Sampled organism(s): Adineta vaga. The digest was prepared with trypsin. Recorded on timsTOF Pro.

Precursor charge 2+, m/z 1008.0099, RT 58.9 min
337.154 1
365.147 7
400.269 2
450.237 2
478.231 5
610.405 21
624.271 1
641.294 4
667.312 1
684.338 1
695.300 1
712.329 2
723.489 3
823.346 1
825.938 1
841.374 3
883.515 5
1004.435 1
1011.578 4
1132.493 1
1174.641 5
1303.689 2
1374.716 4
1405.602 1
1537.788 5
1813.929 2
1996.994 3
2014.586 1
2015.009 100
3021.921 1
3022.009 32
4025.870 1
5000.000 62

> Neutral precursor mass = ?
Result 2014.005 Da; calc: (m/z − 1.00728) × 2.

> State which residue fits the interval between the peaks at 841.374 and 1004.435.
The residue matching the gap of 163.061 is tyrosine (Y), residue mass 163.063.

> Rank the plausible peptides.
SNYLYAEYQC(+57.02)IPLRPK
Conf.: 99%

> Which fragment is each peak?
337.154 (a3); 365.147 (b3); 400.269 (y3); 450.237 (a4); 478.231 (b4); 610.405 (y5); 624.271 (b5-NH3); 641.294 (b5); 684.338 (a6); 695.300 (b6-NH3); 712.329 (b6); 723.489 (y6); 825.938 (y13^2); 841.374 (b7); 883.515 (y7); 1004.435 (b8); 1011.578 (y8); 1132.493 (b9); 1174.641 (y9); 1303.689 (y10); 1374.716 (y11); 1405.602 (b11); 1537.788 (y12); 1813.929 (y14); 2015.009 (precursor)

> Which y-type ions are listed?
y3, y5, y6, y7, y8, y9, y10, y11, y12, y13 and y14.

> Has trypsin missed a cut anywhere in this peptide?
Count: 0.